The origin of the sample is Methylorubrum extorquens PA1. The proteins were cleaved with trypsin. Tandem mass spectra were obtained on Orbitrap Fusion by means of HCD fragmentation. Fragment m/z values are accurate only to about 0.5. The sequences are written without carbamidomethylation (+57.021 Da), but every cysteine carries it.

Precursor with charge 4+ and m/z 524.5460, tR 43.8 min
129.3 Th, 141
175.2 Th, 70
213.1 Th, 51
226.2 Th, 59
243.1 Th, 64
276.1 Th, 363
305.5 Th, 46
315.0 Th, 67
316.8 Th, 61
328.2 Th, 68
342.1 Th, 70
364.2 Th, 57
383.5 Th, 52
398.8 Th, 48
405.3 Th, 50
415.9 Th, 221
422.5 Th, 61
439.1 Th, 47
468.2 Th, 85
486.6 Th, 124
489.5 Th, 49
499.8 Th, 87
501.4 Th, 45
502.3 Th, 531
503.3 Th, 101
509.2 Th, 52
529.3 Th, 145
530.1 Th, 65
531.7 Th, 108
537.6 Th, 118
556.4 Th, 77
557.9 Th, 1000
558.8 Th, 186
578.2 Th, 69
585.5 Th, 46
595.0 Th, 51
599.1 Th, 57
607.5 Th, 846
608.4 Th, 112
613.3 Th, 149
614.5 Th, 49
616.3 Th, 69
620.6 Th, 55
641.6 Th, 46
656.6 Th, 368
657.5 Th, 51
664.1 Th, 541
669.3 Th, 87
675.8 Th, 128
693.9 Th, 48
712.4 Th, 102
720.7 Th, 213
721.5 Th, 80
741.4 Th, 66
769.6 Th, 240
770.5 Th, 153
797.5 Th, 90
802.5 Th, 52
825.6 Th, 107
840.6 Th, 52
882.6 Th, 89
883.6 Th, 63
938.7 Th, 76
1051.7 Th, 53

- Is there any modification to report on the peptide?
  The answer is no.

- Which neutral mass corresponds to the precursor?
  Computed: 2094.155 Da. Method: (m/z − 1.00728) × 4.

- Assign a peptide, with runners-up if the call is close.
  1. AGSVNKVILVGNLGRDPETR 99%

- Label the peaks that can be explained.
  y1 (175.2); y2 (276.1); y3 (405.3); y4 (502.3); y7²⁺ (415.9); y10²⁺ (557.9); y11²⁺ (607.5); y12²⁺ (664.1); y13²⁺ (720.7); y19³⁺ (675.8); b2 (129.3); b7 (656.6); b8 (769.6); b9 (882.6); b16²⁺ (797.5); y9²⁺ or a6 (529.3); y4 iso1 (503.3); b7 iso1 (657.5); b8 iso1 (770.5); b9 iso1 (883.6)

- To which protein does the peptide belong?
  Single-stranded DNA-binding protein (ssb, A0A2N9AS97), residues 2 to 21; number of other genes with the same peptide: 1.

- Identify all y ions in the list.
  y1, y2, y3, y4, y7, y10, y11, y12, y13 and y19.

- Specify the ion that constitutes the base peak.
  Ion: y10²⁺. m/z: 557.9. Corresponds to the last 10 residues (GNLGRDPETR), charge 2+.

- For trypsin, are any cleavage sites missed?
  Yes, 2; the enzyme did not cut after K6 and R15.